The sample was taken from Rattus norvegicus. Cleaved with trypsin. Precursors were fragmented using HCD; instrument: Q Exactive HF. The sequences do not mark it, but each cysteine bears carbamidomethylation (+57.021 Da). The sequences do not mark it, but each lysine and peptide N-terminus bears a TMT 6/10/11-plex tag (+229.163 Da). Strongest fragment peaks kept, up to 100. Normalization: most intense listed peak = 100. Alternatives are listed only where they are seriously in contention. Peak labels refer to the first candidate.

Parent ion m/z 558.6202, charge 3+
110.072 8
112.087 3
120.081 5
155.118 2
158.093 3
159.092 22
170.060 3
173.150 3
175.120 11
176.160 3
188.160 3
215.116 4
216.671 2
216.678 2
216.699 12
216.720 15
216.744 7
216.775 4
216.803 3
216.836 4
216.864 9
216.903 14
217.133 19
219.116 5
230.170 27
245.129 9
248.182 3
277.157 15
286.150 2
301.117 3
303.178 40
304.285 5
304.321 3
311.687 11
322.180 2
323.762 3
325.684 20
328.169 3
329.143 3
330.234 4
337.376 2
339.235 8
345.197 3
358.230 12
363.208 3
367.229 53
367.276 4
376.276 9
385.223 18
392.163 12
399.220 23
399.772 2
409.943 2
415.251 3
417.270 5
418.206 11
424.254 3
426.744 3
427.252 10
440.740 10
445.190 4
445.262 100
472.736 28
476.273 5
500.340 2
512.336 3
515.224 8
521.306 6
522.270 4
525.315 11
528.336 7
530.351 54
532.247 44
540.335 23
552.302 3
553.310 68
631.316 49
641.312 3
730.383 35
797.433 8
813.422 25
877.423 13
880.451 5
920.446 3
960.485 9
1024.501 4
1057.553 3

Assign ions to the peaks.
175.120  y1 +R
303.178  y3 +AG
418.206  y4 +D
532.247  y5 +N
631.316  y6 +V
730.383  y7 +V
877.423  y8 +M[Oxidation]
1024.501  y9 +F
367.229  b1 +H
553.310  b2 +W
277.157  b2²⁺
325.684  b3²⁺ +P
797.433  b4 +F
399.220  b4²⁺
472.736  b5²⁺ +M[Oxidation]
522.270  b6²⁺ +V
158.093  y1-NH3
215.116  y2-NH3
286.150  y3-NH3
515.224  y5-NH3
813.422  y8-CH4SO
960.485  y9-CH4SO
339.235  a1
525.315  a2
217.133  internal-PF-CO
245.129  internal-PF
301.117  internal-NDA
329.143  internal-VND
392.163  internal-PFM[Oxidation]
110.072  imm H
112.087  imm R-NH3
120.081  imm F
159.092  imm W
230.170  intact tag

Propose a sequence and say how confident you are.
1) HWPFM[Oxidation]VVNDAGR 99%

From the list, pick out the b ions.
b1, b2, b3, b4, b5 and b6.